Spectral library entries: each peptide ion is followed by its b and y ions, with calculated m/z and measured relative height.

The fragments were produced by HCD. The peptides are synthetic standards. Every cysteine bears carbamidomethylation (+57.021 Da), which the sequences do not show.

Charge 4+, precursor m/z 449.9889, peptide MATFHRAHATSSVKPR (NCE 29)
MZ 136.59 INT 3 y2^2+
MZ 175.12 INT 41 y1
MZ 200.64 INT 7 y3^2+
MZ 203.08 INT 136 b2
MZ 250.17 INT 17 y4^2+
MZ 272.17 INT 190 y2
MZ 293.69 INT 24 y5^2+
MZ 304.13 INT 34 b3
MZ 337.20 INT 27 y6^2+
MZ 387.73 INT 31 y7^2+
MZ 400.27 INT 137 y3
MZ 403.90 INT 36 y11^3+
MZ 408.20 INT 8 b7^2+
MZ 423.25 INT 49 y8^2+
MZ 449.58 INT 257 y12^3+
MZ 491.78 INT 43 y9^2+
MZ 498.61 INT 300 y13^3+
MZ 512.25 INT 21 b9^2+
MZ 527.29 INT 44 y10^2+
MZ 532.29 INT 834 y14^3+
MZ 541.61 INT 9 b15^3+
MZ 555.97 INT 999 y15^3+
MZ 562.77 INT 15 b10^2+
MZ 586.37 INT 78 y5
MZ 605.34 INT 48 y11^2+
MZ 649.81 INT 25 b12^2+
MZ 673.40 INT 151 y6
MZ 673.87 INT 172 y12^2+
MZ 747.41 INT 97 y13^2+
MZ 774.45 INT 138 y7
MZ 845.48 INT 64 y8

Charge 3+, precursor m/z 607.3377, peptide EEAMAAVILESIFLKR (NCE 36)
MZ 175.12 INT 264 y1
MZ 259.09 INT 135 b2
MZ 303.21 INT 72 y2
MZ 330.13 INT 103 b3
MZ 382.24 INT 32 y6^2+
MZ 416.30 INT 118 y3
MZ 503.31 INT 188 y8^2+
MZ 559.85 INT 128 y9^2+
MZ 563.37 INT 257 y4
MZ 603.24 INT 26 b6
MZ 676.45 INT 163 y5
MZ 680.42 INT 90 y12^2+
MZ 763.48 INT 571 y6
MZ 892.53 INT 886 y7
MZ 1005.61 INT 999 y8
MZ 1118.69 INT 507 y9
MZ 1217.76 INT 110 y10

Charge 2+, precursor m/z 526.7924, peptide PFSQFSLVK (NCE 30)
MZ 147.11 INT 238 y1
MZ 245.13 INT 307 b2
MZ 246.18 INT 115 y2
MZ 332.16 INT 56 b3
MZ 359.27 INT 46 y3
MZ 446.30 INT 78 y4
MZ 460.22 INT 41 b4
MZ 478.27 INT 17 y8^2+
MZ 593.37 INT 114 y5
MZ 607.29 INT 20 b5
MZ 694.32 INT 49 b6
MZ 721.42 INT 76 y6
MZ 807.40 INT 59 b7
MZ 808.46 INT 999 y7
MZ 906.47 INT 15 b8
MZ 955.52 INT 624 y8

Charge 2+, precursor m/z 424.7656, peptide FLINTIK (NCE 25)
MZ 260.20 INT 19 y2
MZ 261.16 INT 229 b2
MZ 294.69 INT 10 y5^2+
MZ 351.23 INT 16 y6^2+
MZ 361.24 INT 31 y3
MZ 374.24 INT 8 b3
MZ 475.29 INT 126 y4
MZ 488.29 INT 2 b4
MZ 588.37 INT 999 y5
MZ 701.46 INT 257 y6

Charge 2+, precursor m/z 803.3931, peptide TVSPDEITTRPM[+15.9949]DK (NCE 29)
MZ 147.11 INT 79 y1
MZ 201.12 INT 369 b2
MZ 288.16 INT 150 b3
MZ 385.21 INT 79 b4
MZ 506.23 INT 163 y4
MZ 553.78 INT 110 y9^2+
MZ 611.29 INT 96 y10^2+
MZ 629.28 INT 25 b6
MZ 659.82 INT 926 y11^2+
MZ 662.33 INT 125 y5
MZ 703.34 INT 999 y12^2+
MZ 752.87 INT 26 y13^2+
MZ 763.38 INT 111 y6
MZ 864.42 INT 486 y7
MZ 977.51 INT 185 y8
MZ 1100.56 INT 63 b10
MZ 1106.55 INT 138 y9
MZ 1221.58 INT 108 y10
MZ 1318.63 INT 287 y11
MZ 1405.66 INT 197 y12

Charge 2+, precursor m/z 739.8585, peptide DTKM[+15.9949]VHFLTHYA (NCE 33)
MZ 217.08 INT 227 b2
MZ 253.12 INT 912 y2
MZ 345.18 INT 457 b3
MZ 364.67 INT 77 b6^2+
MZ 376.19 INT 635 y6^2+
MZ 390.18 INT 999 y3
MZ 438.21 INT 144 b7^2+
MZ 491.22 INT 505 y4
MZ 492.21 INT 240 b4
MZ 494.75 INT 91 b8^2+
MZ 545.27 INT 68 b9^2+
MZ 591.28 INT 379 b5
MZ 604.31 INT 290 y5
MZ 613.80 INT 472 b10^2+
MZ 631.82 INT 172 y10^2+
MZ 682.34 INT 303 y11^2+
MZ 695.33 INT 289 b11^2+
MZ 728.34 INT 195 b6
MZ 751.38 INT 406 y6
MZ 875.41 INT 138 b7
MZ 888.44 INT 537 y7
MZ 987.50 INT 231 y8
MZ 988.49 INT 318 b8
MZ 1089.54 INT 265 b9
MZ 1134.54 INT 120 y9

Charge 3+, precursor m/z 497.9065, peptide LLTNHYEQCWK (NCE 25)
MZ 147.11 INT 12 y1
MZ 227.18 INT 81 b2
MZ 333.19 INT 12 y2
MZ 457.20 INT 3 y6^2+
MZ 493.22 INT 13 y3
MZ 525.73 INT 117 y7^2+
MZ 579.32 INT 2 b5
MZ 582.75 INT 51 y8^2+
MZ 621.28 INT 18 y4
MZ 633.27 INT 999 y9^2+
MZ 689.81 INT 481 y10^2+
MZ 750.32 INT 32 y5
MZ 913.39 INT 64 y6
MZ 1050.45 INT 22 y7

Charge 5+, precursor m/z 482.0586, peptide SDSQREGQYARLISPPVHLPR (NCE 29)
MZ 175.12 INT 899 y1
MZ 203.07 INT 485 b2
MZ 261.66 INT 637 y4^2+
MZ 272.17 INT 405 y2
MZ 359.72 INT 169 y6^2+
MZ 385.26 INT 583 y3
MZ 408.25 INT 323 y7^2+
MZ 506.97 INT 233 y13^3+
MZ 508.31 INT 160 y9^2+
MZ 522.31 INT 999 y4
MZ 621.38 INT 328 y5
MZ 718.44 INT 336 y6
MZ 752.88 INT 304 b13^2+

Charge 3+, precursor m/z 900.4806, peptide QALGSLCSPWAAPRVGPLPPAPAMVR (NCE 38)
MZ 175.12 INT 617 y1
MZ 200.10 INT 542 b2
MZ 203.12 INT 36 y3^2+
MZ 274.19 INT 50 y2
MZ 313.19 INT 305 b3
MZ 370.21 INT 33 b4
MZ 371.21 INT 74 y7^2+
MZ 405.23 INT 36 y3
MZ 419.73 INT 157 y8^2+
MZ 457.24 INT 59 b5
MZ 570.32 INT 43 b6
MZ 573.32 INT 189 y5
MZ 644.35 INT 52 y6
MZ 729.42 INT 327 y14^2+
MZ 741.41 INT 225 y7
MZ 764.94 INT 272 y15^2+
MZ 800.46 INT 284 y16^2+
MZ 838.46 INT 560 y8
MZ 893.50 INT 114 y17^2+
MZ 942.03 INT 999 y18^2+
MZ 985.54 INT 620 y19^2+
MZ 1048.60 INT 96 y10
MZ 1065.56 INT 728 y20^2+
MZ 1105.62 INT 293 y11
MZ 1122.10 INT 270 y21^2+
MZ 1165.62 INT 205 y22^2+
MZ 1194.13 INT 599 y23^2+
MZ 1204.69 INT 136 y12
MZ 1250.67 INT 285 y24^2+
MZ 1286.19 INT 46 y25^2+

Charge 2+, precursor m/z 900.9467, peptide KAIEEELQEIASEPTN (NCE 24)
MZ 133.06 INT 10 y1
MZ 200.14 INT 2 b2
MZ 234.11 INT 44 y2
MZ 313.22 INT 14 b3
MZ 331.16 INT 999 y3
MZ 442.27 INT 11 b4
MZ 460.20 INT 56 y4
MZ 471.25 INT 2 b8^2+
MZ 535.77 INT 21 b9^2+
MZ 547.24 INT 51 y5
MZ 571.31 INT 16 b5
MZ 592.31 INT 28 b10^2+
MZ 618.27 INT 95 y6
MZ 627.83 INT 30 b11^2+
MZ 671.35 INT 10 b12^2+
MZ 700.35 INT 20 b6
MZ 731.36 INT 30 y7
MZ 735.87 INT 8 b13^2+
MZ 784.40 INT 8 b14^2+
MZ 813.44 INT 35 b7
MZ 834.92 INT 14 b15^2+
MZ 860.40 INT 19 y8
MZ 941.49 INT 46 b8
MZ 988.46 INT 11 y9
MZ 1070.54 INT 56 b9
MZ 1101.54 INT 4 y10
MZ 1183.62 INT 119 b10
MZ 1254.66 INT 78 b11
MZ 1341.69 INT 26 b12
MZ 1470.73 INT 58 b13

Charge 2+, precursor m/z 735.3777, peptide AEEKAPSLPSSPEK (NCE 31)
MZ 147.11 INT 44 y1
MZ 201.09 INT 138 b2
MZ 276.16 INT 21 y2
MZ 330.13 INT 86 b3
MZ 373.21 INT 199 y3
MZ 458.22 INT 105 b4
MZ 460.24 INT 46 y4
MZ 471.25 INT 33 y9^2+
MZ 506.77 INT 6 y10^2+
MZ 529.26 INT 374 b5
MZ 547.27 INT 20 y5
MZ 570.82 INT 89 y11^2+
MZ 626.31 INT 83 b6
MZ 635.34 INT 80 y12^2+
MZ 644.33 INT 381 y6
MZ 662.33 INT 4 b13^2+
MZ 699.86 INT 5 y13^2+
MZ 713.35 INT 17 b7
MZ 757.41 INT 43 y7
MZ 826.43 INT 79 b8
MZ 844.44 INT 59 y8
MZ 923.48 INT 41 b9
MZ 941.49 INT 999 y9
MZ 1012.53 INT 397 y10
MZ 1097.55 INT 26 b11
MZ 1140.63 INT 47 y11
MZ 1269.67 INT 31 y12
MZ 1323.64 INT 17 b13